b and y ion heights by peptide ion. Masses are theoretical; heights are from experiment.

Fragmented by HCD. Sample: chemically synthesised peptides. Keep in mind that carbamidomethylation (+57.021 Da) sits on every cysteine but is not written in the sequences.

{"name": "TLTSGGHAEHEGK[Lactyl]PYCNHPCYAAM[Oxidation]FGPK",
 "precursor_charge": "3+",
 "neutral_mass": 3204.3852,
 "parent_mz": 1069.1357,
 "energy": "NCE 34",
 "mzs": [215.139, 244.166, 301.187, 448.255, 1377.639],
 "intensities": [41, 100, 85, 38, 90],
 "ion": ["b2", "y2", "y3", "y4", "b13"]}

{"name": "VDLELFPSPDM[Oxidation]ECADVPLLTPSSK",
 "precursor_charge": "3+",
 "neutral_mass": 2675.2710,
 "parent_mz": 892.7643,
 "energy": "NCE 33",
 "mzs": [147.113, 215.103, 234.145, 321.177, 328.187, 418.230, 421.753, 457.229, 519.277, 570.313, 632.361, 717.382, 745.445, 842.498, 941.567, 1056.594, 1127.631],
 "intensities": [22, 11, 11, 6, 22, 100, 13, 21, 40, 15, 22, 9, 13, 97, 10, 9, 10],
 "ion": ["y1", "b2", "y2", "y3", "b3", "y4", "y8++", "b4", "y5", "b5", "y6", "b6", "y7", "y8", "y9", "y10", "y11"]}

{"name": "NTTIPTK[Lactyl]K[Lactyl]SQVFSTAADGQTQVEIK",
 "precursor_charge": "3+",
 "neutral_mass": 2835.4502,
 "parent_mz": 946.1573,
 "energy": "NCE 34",
 "mzs": [147.113, 216.098, 260.197, 317.146, 389.239, 430.230, 488.308, 616.366, 717.414, 797.410, 828.446, 845.473, 902.494, 1017.521, 1028.562, 1088.558, 1159.595, 1243.653, 1260.643, 1342.721, 1347.675, 1494.743, 1593.812],
 "intensities": [34, 100, 32, 29, 19, 13, 26, 11, 29, 10, 7, 5, 41, 33, 4, 44, 25, 6, 10, 4, 20, 13, 4],
 "ion": ["y1", "b2", "y2", "b3", "y3", "b4", "y4", "y5", "y6", "y15++", "b7", "y7", "y8", "y9", "b8", "y10", "y11", "b10", "y12", "b11", "y13", "y14", "y15"]}

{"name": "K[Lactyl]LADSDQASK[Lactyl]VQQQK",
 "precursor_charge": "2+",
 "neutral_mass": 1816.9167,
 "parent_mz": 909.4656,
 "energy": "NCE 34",
 "mzs": [147.113, 275.171, 314.207, 385.245, 403.230, 500.271, 531.289, 587.304, 630.357, 830.473, 901.426, 917.505, 988.458, 988.542, 1116.601, 1231.628, 1318.660, 1433.687, 1504.724, 1617.808],
 "intensities": [14, 19, 78, 100, 29, 25, 78, 12, 72, 33, 12, 74, 9, 54, 29, 26, 45, 42, 82, 12],
 "ion": ["y1", "y2", "b2", "b3", "y3", "b4", "y4", "b5", "y5", "y6", "b8", "y7", "b9", "y8", "y9", "y10", "y11", "y12", "y13", "y14"]}

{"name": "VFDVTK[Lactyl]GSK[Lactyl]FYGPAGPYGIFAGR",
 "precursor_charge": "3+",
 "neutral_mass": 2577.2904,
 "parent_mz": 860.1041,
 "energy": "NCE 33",
 "mzs": [175.119, 232.140, 247.144, 303.178, 362.171, 440.737, 450.246, 461.239, 469.248, 553.293, 553.790, 562.287, 563.330, 581.804, 620.352, 663.336, 737.367, 762.403, 783.415, 819.425, 880.468, 906.457, 937.489, 1008.526, 1105.579, 1106.573, 1138.567, 1162.600, 1253.641, 1325.664, 1472.732, 1473.726],
 "intensities": [26, 14, 13, 11, 34, 14, 32, 5, 9, 27, 15, 4, 8, 9, 41, 7, 2, 8, 21, 7, 87, 6, 100, 42, 72, 52, 4, 88, 6, 30, 11, 13],
 "ion": ["y1", "y2", "b2", "y3", "b3", "y8++", "y4", "b4", "y9++", "y11++", "b9++", "b5", "y5", "y12++", "y6", "y13++", "b12++", "b6", "y7", "b7", "y8", "b8", "y9", "y10", "y11", "b9", "b20++", "y12", "b10", "y13", "y14", "b12"]}

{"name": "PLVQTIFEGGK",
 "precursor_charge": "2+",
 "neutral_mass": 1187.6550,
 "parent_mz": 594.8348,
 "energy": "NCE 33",
 "mzs": [147.113, 204.134, 211.144, 261.156, 310.213, 390.198, 438.271, 537.267, 539.319, 650.351, 652.403, 751.398, 879.457, 978.525, 1091.609],
 "intensities": [14, 5, 100, 28, 12, 15, 7, 34, 3, 15, 2, 57, 34, 62, 21],
 "ion": ["y1", "y2", "b2", "y3", "b3", "y4", "b4", "y5", "b5", "y6", "b6", "y7", "y8", "y9", "y10"]}

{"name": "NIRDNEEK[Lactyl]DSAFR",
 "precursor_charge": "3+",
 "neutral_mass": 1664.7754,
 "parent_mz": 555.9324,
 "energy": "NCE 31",
 "mzs": [175.119, 228.134, 240.632, 322.187, 371.678, 384.235, 393.224, 398.203, 436.199, 480.257, 499.262, 527.246, 536.257, 595.283, 613.305, 719.831, 742.348, 746.339, 776.374, 795.400, 871.390, 1053.485, 1071.506],
 "intensities": [51, 15, 1, 8, 8, 6, 14, 20, 6, 74, 11, 5, 8, 100, 6, 10, 30, 1, 6, 43, 40, 1, 3],
 "ion": ["y1", "b2", "y4++", "y2", "b6++", "b3", "y3", "y6++", "b7++", "y4", "b4", "y8++", "b8++", "y5", "b5", "y11++", "b6", "b12++", "y12++", "y6", "b7", "y8", "b8"]}